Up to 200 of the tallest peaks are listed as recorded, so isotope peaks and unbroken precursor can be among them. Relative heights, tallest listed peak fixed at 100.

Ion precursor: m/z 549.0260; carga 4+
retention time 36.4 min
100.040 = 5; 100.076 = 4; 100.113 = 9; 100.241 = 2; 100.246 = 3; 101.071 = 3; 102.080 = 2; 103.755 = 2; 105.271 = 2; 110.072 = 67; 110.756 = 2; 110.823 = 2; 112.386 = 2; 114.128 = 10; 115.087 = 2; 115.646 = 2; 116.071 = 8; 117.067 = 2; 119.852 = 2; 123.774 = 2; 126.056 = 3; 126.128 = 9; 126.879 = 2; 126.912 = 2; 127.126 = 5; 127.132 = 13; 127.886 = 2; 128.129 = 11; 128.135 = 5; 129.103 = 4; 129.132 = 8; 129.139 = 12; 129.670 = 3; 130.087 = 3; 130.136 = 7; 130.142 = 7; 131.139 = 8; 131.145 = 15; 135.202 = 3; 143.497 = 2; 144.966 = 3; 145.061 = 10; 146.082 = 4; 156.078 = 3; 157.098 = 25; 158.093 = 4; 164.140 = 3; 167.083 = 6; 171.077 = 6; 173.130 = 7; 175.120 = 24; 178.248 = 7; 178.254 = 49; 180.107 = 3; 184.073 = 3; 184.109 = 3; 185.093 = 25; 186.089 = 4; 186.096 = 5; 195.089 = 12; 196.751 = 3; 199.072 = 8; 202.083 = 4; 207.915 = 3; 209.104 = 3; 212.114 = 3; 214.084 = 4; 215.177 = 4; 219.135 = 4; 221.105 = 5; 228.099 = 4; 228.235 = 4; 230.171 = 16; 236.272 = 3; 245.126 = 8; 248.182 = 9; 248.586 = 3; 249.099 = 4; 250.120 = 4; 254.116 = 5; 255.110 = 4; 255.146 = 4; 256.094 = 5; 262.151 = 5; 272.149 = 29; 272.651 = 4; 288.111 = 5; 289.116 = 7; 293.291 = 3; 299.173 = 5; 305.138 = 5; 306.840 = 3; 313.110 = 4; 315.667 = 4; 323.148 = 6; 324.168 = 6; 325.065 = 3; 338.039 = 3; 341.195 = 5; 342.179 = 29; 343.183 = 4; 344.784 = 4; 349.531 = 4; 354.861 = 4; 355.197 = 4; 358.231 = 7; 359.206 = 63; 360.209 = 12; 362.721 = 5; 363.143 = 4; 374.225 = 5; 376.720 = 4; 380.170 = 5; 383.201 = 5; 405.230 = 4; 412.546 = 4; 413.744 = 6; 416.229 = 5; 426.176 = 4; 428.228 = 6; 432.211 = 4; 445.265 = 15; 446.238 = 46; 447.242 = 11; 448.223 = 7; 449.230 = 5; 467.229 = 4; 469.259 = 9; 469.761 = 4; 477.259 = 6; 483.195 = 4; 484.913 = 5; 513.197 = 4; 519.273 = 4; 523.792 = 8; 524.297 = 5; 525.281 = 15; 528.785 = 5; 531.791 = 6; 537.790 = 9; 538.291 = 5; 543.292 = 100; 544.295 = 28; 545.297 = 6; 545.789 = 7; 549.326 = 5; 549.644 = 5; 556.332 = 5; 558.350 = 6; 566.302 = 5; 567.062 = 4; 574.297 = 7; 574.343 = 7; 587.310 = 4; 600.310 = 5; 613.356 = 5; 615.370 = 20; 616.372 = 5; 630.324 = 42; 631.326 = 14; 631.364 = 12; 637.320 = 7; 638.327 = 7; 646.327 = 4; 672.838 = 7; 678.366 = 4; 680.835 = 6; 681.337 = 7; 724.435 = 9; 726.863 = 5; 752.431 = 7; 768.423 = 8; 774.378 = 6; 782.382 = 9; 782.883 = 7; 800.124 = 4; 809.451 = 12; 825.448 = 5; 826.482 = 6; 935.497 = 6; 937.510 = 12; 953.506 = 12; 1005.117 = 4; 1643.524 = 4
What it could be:
1. (tmt)-QSLGHGQH(ox)GSGSGQSPSPSR | low
2. (tmt)-QSLGH(ox)GQHGSGSGQSPSPSR | very low
The fragments leave the site open.
Measured neutral mass: 2192.075 Da
Peak annotations, assuming the first: y1 at 175.120 | y2 at 262.151 | y3 at 359.206 | y3^2+ at 180.107 | y4 at 446.238 | y5 at 543.292 | y5^2+ at 272.149 | y6 at 630.324 | y6^2+ at 315.667 | b1 at 358.231 | b2 at 445.265 | b3 at 558.350 | b4 at 615.370 | b5 at 752.431 | b5^2+ at 376.720 | b6 at 809.451 | b6^2+ at 405.230 | b7 at 937.510 | b7^2+ at 469.259 | b8^2+ at 545.789 | b9^2+ at 574.297 | b9^3+ at 383.201 | b11^2+ at 646.327 | b14^2+ at 782.382 | y1-NH3 at 158.093 | y2-NH3 at 245.126 | y3-H2O at 341.195 | y3-NH3 at 342.179 | y4-H2O at 428.228 | y5-H2O at 525.281 | b11-H2O^2+ at 637.320 | b12-H2O^2+ at 680.835 | a5 at 724.435 | int GS-CO at 117.067 | int GS at 145.061 | int SP-CO at 157.098 | int SP-H2O at 167.083 | int GSG-H2O at 184.073 | int SP at 185.093 | int GQ at 186.089 | int GH at 195.089 | int GSG at 202.083 | int GSGS at 289.116 | int HGQ at 323.148 | int GHGQ at 380.170 | int QH(ox)GS at 426.176 | Imm-Q at 101.071 | Imm-H at 110.072 | whole tag at 230.171 | reporter ion at 126.128 | reporter ion at 127.126 | reporter ion at 127.132 | reporter ion at 128.129 | reporter ion at 128.135 | reporter ion at 129.132 | reporter ion at 129.139 | reporter ion at 130.136 | reporter ion at 130.142 | reporter ion at 131.139 | reporter ion at 131.145 | int SP isotope at 186.096 | y5^2+ isotope at 272.651 | y3-NH3 isotope at 343.183 | y3 isotope at 360.209 | y4 isotope at 447.242 | b7^2+ isotope at 469.761 | y5 isotope at 544.295 | y5 2nd isotope at 545.297 | b4 isotope at 616.372 | y6 isotope at 631.326 | b12-H2O^2+ isotope at 681.337 | b14^2+ isotope at 782.883

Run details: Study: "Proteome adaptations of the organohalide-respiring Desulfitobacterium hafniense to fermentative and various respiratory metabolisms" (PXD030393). This one is from Desulfitobacterium hafniense DCB-2. Sample details: strain: DCB-2; material: cells; extract: OFF-Gel peptide fraction; fraction: 12. Proteins were cut into peptides with trypsin. The fragmentation method was HCD, and the measurements were made on Orbitrap Fusion Lumos.